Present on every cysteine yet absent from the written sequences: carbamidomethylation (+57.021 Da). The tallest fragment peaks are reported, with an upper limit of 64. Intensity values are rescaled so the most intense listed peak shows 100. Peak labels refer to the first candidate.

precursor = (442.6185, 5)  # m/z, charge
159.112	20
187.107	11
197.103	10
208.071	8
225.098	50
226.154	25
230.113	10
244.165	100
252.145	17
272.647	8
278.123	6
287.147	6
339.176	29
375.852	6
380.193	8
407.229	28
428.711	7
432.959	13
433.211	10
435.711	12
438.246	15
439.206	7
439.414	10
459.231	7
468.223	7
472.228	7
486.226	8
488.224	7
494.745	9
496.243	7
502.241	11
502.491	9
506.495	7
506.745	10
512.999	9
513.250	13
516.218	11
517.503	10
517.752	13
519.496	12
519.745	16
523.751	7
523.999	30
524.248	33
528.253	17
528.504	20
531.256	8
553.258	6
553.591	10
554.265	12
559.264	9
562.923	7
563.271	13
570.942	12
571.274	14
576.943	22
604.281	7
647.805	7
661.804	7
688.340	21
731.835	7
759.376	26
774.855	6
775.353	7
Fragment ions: a(2) 159.11 | b(2) 187.11 | y(2)-18 226.15 | y(2) 244.17 | y(4)^2+ 272.65 | y(10)^3+ 375.85 | y(7)^2+ 380.19 | y(3) 407.23 | y(8)-17^2+ 435.71 | y(12)^3+ 459.23 | b(8)^2+ 486.23 | y(9)^2+ 494.75 | y(13)^3+ 502.24 | y(14)^3+ 531.26 | y(10)-18^2+ 554.27 | y(10)^2+ 563.27 | y(15)^3+ 576.94 | y(6) 688.34 | y(7) 759.38
Sequence: VSHR[Deamidated]HSEHIHTQAGSHYPK - medium, 75%

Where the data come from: The sample comes from Homo sapiens. Recorded for this sample: material: reconstructed human epidermis. enzyme=trypsin. Instrument of acquisition: Q Exactive HF.